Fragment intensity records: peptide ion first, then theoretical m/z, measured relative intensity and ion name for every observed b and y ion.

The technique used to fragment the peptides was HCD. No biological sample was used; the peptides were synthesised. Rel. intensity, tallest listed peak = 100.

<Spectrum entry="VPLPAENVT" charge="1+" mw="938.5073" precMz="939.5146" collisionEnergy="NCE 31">
<moz>197.128 310.213 407.265 478.302 607.345 630.309 721.388 743.393 820.456 840.446</moz>
<rel>28 13 6 16 17 100 35 9 22 16</rel>
<ion>"b2" "b3" "b4" "b5" "b6" "y6" "b7" "y7" "b8" "y8"</ion>
</Spectrum>

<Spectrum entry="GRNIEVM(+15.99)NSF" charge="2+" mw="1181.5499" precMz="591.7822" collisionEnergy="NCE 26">
<moz>166.086 214.130 253.118 328.173 335.188 367.161 408.705 441.257 465.727 509.243 514.197 570.299 613.265 669.368 742.308 816.403 930.446 1017.478</moz>
<rel>23 3 33 3 3 13 19 23 20 100 19 61 8 81 2 67 31 15</rel>
<ion>"y1" "b2" "y2" "b3" "b6²⁺" "y3" "b7²⁺" "b4" "b8²⁺" "b9²⁺" "y4" "b5" "y5" "b6" "y6" "b7" "b8" "b9"</ion>
</Spectrum>

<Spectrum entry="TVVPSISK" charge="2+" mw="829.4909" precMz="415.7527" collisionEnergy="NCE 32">
<moz>147.113 201.123 234.145 266.160 300.192 315.695 347.229 397.245 434.261 484.277 531.314 630.382 729.451</moz>
<rel>4 87 24 12 4 2 16 4 17 4 100 63 2</rel>
<ion>"y1" "b2" "y2" "y5²⁺" "b3" "y6²⁺" "y3" "b4" "y4" "b5" "y5" "y6" "y7"</ion>
</Spectrum>

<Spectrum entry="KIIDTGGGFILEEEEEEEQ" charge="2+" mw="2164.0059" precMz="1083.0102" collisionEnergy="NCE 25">
<moz>147.076 242.186 276.119 355.270 405.162 470.297 534.204 571.345 622.848 628.366 663.247 685.388 687.369 742.409 751.891 792.289 816.412 880.933 889.478 921.332 945.454 1002.562 1009.976 1050.375 1115.646 1163.459 1244.688 1276.543 1373.731 1502.774 1631.816</moz>
<rel>56 9 44 34 23 25 24 17 4 10 18 10 6 12 10 18 18 33 44 25 49 100 60 21 76 32 50 5 20 11 3</rel>
<ion>"y1" "b2" "y2" "b3" "y3" "b4" "y4" "b5" "b12²⁺" "b6" "y5" "b7" "b13²⁺" "b8" "b14²⁺" "y6" "b15²⁺" "b16²⁺" "b9" "y7" "b17²⁺" "b10" "b18²⁺" "y8" "b11" "y9" "b12" "y10" "b13" "b14" "b15"</ion>
</Spectrum>

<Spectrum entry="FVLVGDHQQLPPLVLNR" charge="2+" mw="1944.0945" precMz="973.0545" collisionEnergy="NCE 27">
<moz>175.119 247.144 289.162 360.228 402.246 459.297 501.314 631.345 657.886 711.451 715.399 743.910 768.404 793.444 808.504 849.986 896.462 899.520 921.588 1024.521 1049.647 1137.605 1177.705 1234.658 1314.764 1429.791 1444.795 1486.812 1543.863 1585.881 1698.965 1770.990</moz>
<rel>7 11 5 13 12 2 8 3 18 7 2 13 9 14 100 18 12 2 16 17 15 53 13 2 7 2 2 12 4 2 1 2</rel>
<ion>"y1" "b2" "y2" "b3" "y3" "b4" "y4" "b6" "y11²⁺" "y6" "y12²⁺" "y13²⁺" "b7" "y14²⁺" "y7" "y15²⁺" "b8" "y16²⁺" "y8" "b9" "y9" "b10" "y10" "b11" "y11" "y12" "b13" "y13" "b14" "y14" "y15" "b16"</ion>
</Spectrum>

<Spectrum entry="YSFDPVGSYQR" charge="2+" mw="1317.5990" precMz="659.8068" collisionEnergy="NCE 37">
<moz>175.119 251.103 303.178 403.711 466.241 513.198 553.273 610.294 709.363 806.416 921.442 1068.511 1155.543</moz>
<rel>14 13 2 4 3 1 4 34 15 100 9 4 5</rel>
<ion>"y1" "b2" "y2" "y7²⁺" "y3" "b4" "y4" "y5" "y6" "y7" "y8" "y9" "y10"</ion>
</Spectrum>

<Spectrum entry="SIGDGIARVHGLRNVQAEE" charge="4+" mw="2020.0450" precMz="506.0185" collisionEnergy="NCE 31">
<moz>148.060 201.123 258.145 277.103 348.140 373.172 482.936 503.775 515.958 532.286 550.301 558.645 582.324 607.650 625.338 723.900 739.895 773.434 824.948 837.463 869.484 872.982</moz>
<rel>92 45 6 7 4 3 15 3 19 1 3 45 20 10 6 11 3 63 5 100 2 12</rel>
<ion>"y1" "b2" "b3" "y2" "y3" "b4" "b14³⁺" "b10²⁺" "b15³⁺" "b11²⁺" "y15³⁺" "b16³⁺" "b17³⁺" "y17³⁺" "b18³⁺" "b14²⁺" "y13²⁺" "b15²⁺" "y15²⁺" "b16²⁺" "b9" "b17²⁺"</ion>
</Spectrum>